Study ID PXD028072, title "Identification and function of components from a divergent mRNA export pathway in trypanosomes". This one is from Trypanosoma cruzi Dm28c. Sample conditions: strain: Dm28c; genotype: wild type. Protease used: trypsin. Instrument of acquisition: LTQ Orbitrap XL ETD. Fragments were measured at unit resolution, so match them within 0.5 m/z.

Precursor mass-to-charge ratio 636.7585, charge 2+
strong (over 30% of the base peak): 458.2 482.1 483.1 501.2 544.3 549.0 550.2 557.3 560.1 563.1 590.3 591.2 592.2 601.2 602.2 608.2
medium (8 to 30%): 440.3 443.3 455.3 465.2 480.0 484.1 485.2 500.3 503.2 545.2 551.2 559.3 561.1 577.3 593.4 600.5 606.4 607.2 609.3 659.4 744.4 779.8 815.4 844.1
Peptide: [-17.0265]-QC[+57.0215]ADAEATMHR [0.90]
Modifications: cyclisation to pyroglutamate on the N-terminus and carbamidomethylation on C2
Formula: C49H77N17O19S2
Error: +0.1 ppm
Matched intensity: 14%
Backbone bonds with an ion: 4 of 10
Observed mass: 1271.502 Da
Fragment ions: y3 = 443.3, y4 = 544.3, y6 = 744.4, y7 = 815.4, b4 = 458.2, b4-H2O = 440.3